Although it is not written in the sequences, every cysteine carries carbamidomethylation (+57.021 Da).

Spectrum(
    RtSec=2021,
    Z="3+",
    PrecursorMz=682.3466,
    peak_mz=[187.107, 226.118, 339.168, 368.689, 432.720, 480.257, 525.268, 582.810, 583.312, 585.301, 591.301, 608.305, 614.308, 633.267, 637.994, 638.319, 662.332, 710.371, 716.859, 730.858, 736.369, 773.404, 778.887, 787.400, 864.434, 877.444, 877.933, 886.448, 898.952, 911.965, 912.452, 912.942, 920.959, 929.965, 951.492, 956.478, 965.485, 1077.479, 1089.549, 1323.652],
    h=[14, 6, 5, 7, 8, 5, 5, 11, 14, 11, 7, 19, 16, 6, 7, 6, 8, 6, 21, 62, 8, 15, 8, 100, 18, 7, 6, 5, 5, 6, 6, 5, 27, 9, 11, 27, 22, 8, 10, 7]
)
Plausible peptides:
1. RPPEQQQPQPHHIPTSAP, 0.99
Molecular formula: C89H137N29O27
Monoisotopic mass: 2044.0239 Da
Error: -2.9 ppm
Bonds covered: 11 of 17
Termini: one end was not made by the enzyme
Order not shown by the fragments: R1-E4, P8-Q9, P10-H11, P14-T15
Identified fragments: 787.400 is b13^2; 730.858 is b12^2; 920.959 is b16-H2O^2; 956.478 is y9; 965.485 is b17^2; 608.305 is b5; 864.434 is b7; 187.107 is y2; 1089.549 is b9; 929.965 is b16^2; 778.887 is b13-NH3^2; 432.720 is b7^2; 736.369 is b6; 662.332 is b11^2; 877.444 is b15-H2O^2; 591.301 is y11^2; 368.689 is b6^2; 1323.652 is b11; 226.118 is internal QP; 877.933 is b15-NH3^2; 710.371 is internal PQPHHI; 886.448 is b15^2; 480.257 is b4

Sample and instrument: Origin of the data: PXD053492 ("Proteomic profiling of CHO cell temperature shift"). The biological source of the sample is Cricetulus griseus. enzyme=trypsin. Acquired on Orbitrap Eclipse with HCD.